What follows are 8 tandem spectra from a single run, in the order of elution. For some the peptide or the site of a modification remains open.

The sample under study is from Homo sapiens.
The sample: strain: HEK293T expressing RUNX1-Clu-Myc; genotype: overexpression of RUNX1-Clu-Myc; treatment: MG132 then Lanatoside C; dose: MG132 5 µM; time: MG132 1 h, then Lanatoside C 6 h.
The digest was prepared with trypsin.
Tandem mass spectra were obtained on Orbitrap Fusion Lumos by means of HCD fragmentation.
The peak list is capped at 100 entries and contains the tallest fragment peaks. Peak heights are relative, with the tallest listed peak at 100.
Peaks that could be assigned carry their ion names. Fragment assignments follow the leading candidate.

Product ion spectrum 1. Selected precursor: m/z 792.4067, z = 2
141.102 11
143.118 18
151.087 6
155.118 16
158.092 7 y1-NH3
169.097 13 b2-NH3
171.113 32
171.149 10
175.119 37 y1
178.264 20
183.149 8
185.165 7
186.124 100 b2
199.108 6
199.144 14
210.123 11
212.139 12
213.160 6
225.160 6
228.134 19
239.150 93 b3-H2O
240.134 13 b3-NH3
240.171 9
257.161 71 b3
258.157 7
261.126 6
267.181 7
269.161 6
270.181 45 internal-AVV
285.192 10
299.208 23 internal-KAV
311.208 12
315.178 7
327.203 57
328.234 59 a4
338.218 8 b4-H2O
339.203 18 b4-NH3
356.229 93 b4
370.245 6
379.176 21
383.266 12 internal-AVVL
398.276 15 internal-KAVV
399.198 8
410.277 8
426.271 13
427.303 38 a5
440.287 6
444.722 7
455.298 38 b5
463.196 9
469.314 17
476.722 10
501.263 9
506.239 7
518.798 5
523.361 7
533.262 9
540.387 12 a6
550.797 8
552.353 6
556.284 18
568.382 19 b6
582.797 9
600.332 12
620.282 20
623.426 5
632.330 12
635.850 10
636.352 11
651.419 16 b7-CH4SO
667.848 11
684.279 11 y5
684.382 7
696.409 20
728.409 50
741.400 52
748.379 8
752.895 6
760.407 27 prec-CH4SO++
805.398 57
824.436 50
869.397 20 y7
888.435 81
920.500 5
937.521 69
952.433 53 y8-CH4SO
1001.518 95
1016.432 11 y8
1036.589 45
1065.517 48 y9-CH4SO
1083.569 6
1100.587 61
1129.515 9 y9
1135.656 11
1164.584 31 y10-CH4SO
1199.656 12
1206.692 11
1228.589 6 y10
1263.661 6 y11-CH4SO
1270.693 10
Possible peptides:
1. GKAVVLM[Oxidation]GKNTM[Dioxidation]MR: tentative, 50%
2. GKAVVLM[Oxidation]GKNTMM[Dioxidation]R: speculative, 35%
3. none of these: speculative, 15%
Precursor neutral mass: 1582.799 Da

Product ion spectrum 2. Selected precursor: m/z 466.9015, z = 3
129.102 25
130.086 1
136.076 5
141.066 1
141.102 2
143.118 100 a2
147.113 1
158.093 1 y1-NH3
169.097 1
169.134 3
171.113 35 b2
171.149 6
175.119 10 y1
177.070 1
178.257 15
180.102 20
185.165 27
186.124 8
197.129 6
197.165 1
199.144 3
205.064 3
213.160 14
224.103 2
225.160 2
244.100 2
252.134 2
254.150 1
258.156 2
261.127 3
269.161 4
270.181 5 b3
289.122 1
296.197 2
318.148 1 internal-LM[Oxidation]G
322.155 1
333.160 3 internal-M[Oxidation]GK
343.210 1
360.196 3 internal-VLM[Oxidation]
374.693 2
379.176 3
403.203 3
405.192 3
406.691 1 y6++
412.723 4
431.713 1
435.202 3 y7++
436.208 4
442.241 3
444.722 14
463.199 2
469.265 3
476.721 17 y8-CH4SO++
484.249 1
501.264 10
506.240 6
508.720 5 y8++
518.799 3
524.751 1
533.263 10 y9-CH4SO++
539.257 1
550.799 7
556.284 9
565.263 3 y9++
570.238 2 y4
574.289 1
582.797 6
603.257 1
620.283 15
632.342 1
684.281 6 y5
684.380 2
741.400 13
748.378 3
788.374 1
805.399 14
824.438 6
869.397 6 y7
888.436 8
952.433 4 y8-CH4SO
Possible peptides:
1. AVVLM[Oxidation]GKNTM[Dioxidation]MR: tentative, 50%
2. AVVLM[Oxidation]GKNTMM[Dioxidation]R: tentative, 40%
Precursor neutral mass: 1397.683 Da

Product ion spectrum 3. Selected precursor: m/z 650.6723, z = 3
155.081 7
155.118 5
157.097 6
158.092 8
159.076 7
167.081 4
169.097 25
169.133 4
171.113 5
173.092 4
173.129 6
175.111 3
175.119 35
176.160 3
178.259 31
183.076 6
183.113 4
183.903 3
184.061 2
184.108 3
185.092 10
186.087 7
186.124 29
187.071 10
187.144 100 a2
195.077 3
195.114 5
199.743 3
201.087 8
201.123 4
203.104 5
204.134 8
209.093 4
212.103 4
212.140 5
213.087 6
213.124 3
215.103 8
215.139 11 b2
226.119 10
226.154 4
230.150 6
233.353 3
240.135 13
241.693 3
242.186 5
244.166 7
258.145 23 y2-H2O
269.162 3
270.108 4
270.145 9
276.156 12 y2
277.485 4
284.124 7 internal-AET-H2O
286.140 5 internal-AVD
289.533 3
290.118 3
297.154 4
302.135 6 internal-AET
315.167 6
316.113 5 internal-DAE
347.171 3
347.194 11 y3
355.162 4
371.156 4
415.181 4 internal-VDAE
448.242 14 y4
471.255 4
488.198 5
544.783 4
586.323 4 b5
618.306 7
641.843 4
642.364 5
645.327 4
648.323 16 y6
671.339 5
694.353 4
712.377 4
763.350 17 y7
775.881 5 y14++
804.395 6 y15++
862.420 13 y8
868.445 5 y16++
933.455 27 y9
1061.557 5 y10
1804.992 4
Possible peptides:
1. TLKGE[Carbamidomethyl]TTTKAVDAETAEK: tentative, 45%
2. TLK[Carbamidomethyl]GETTTKAVDAETAEK: speculative, 25%
3. none of these: speculative, 30%
Precursor neutral mass: 1948.995 Da

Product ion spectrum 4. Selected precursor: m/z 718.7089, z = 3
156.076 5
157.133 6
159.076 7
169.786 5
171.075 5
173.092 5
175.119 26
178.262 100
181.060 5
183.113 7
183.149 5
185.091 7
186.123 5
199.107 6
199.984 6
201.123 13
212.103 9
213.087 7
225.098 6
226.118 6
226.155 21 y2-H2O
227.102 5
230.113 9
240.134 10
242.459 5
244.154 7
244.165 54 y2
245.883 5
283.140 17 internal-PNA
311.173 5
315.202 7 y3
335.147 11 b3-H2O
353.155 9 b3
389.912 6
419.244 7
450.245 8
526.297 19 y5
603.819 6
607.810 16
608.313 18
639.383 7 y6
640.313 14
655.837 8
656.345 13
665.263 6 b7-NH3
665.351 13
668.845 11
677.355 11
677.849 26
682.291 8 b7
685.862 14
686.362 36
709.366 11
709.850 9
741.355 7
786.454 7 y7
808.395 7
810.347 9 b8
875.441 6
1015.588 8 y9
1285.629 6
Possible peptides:
1. SQHSGNAQVTQTKFLPNAPK selected as M+1: good, 90%
Chemical formula: C93H149N29O30 | Precursor neutral mass: 2153.105 Da (M+1 peak)

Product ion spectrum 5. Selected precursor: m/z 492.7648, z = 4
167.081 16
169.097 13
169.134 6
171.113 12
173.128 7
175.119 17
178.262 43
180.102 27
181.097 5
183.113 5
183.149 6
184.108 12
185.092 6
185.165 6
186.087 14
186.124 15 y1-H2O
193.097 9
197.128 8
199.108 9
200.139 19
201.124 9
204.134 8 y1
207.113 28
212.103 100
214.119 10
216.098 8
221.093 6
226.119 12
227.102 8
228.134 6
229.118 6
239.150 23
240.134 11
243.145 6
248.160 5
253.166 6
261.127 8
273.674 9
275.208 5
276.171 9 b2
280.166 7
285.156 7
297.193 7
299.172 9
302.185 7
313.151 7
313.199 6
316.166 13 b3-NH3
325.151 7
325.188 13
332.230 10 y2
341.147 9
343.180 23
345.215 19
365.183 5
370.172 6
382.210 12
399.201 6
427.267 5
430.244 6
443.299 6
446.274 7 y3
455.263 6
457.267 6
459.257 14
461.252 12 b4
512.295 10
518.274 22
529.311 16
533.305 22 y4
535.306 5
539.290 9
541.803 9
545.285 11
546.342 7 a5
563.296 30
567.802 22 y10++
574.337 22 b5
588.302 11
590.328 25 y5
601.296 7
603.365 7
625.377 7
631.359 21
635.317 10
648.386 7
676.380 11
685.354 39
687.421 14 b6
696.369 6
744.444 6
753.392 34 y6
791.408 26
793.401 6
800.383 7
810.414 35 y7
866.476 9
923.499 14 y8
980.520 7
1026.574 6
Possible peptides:
1. FKGQILM[Oxidation]PNIGYGSNKK[Carbamidomethyl]: speculative, 35%
2. FKGQILM[Oxidation]PNIGYGSNK[Carbamidomethyl]K: speculative, 35%
3. none of these: speculative, 30%
Precursor neutral mass: 1967.030 Da

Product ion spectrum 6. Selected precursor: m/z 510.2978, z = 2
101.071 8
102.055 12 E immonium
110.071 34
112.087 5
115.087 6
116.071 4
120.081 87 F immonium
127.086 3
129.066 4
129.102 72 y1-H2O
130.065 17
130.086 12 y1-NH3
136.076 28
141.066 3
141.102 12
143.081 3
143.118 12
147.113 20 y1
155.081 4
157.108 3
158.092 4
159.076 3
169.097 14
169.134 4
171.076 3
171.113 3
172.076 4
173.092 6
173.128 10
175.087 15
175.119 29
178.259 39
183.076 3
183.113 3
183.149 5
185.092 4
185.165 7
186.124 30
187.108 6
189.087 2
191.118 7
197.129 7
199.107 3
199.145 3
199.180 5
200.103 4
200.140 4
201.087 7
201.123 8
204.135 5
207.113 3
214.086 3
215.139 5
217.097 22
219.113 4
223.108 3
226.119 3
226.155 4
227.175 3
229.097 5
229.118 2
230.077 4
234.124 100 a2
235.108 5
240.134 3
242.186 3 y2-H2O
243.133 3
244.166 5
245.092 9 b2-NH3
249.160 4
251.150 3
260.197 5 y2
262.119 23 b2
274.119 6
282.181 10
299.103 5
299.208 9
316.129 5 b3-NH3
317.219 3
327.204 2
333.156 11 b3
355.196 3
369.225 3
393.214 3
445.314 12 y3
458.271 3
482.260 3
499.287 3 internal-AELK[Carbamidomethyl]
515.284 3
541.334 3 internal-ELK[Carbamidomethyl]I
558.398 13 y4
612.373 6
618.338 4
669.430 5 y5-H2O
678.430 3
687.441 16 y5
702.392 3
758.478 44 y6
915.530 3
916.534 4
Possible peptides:
1. NFAELK[Carbamidomethyl]IK: fair, 75%
2. none of these: speculative, 25%
Precursor neutral mass: 1018.581 Da

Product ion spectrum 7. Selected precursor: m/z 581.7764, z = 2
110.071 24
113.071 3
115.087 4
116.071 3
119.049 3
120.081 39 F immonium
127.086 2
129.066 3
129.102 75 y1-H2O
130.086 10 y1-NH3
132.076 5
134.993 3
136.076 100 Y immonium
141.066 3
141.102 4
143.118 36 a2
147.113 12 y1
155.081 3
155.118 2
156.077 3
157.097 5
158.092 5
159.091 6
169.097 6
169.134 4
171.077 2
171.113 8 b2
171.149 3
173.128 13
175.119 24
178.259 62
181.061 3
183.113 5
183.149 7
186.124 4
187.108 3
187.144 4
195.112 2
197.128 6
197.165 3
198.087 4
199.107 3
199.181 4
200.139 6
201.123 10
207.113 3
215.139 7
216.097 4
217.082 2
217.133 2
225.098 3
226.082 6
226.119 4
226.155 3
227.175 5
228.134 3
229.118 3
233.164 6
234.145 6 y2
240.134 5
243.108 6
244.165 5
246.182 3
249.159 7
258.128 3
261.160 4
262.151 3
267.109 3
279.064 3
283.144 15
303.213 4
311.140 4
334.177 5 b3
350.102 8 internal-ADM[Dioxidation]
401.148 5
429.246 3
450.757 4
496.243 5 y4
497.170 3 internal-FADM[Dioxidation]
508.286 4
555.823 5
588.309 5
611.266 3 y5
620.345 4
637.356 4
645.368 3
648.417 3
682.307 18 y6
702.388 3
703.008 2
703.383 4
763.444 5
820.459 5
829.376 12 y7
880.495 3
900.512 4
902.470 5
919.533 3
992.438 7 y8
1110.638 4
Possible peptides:
1. GIYFADM[Dioxidation]VSK: fair, 75%
2. none of these: speculative, 25%
Precursor neutral mass: 1161.538 Da

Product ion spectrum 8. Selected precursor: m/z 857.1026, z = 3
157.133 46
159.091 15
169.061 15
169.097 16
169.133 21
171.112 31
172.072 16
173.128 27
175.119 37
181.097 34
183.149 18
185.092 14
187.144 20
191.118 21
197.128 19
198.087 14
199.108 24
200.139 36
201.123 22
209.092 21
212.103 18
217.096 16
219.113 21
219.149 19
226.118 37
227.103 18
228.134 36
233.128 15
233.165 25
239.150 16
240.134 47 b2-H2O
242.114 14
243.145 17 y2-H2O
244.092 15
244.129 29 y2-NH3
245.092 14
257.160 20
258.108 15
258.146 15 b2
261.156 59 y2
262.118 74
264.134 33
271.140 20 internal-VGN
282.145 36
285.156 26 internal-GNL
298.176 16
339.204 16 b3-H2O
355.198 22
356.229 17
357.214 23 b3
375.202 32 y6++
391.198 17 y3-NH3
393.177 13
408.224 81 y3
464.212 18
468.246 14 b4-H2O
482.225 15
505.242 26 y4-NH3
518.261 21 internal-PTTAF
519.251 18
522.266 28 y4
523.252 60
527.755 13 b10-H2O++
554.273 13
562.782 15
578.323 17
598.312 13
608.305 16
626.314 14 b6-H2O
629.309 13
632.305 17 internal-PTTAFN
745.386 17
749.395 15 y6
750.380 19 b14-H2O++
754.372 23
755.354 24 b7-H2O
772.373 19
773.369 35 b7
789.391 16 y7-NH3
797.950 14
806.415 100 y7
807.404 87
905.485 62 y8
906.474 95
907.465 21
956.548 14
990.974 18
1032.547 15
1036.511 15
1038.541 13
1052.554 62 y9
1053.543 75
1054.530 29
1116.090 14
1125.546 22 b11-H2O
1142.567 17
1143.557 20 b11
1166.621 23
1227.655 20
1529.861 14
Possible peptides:
1. Q[Deamidated]KVEGTEPTTAFNLFVGNLNFNK: tentative, 50%
2. QKVEGTEPTTAFNLFVGNLN[Deamidated]FNK: speculative, 35%
3. QKVEGTEPTTAFNLFVGN[Deamidated]LNFNK: speculative, 10%
Precursor neutral mass: 2568.286 Da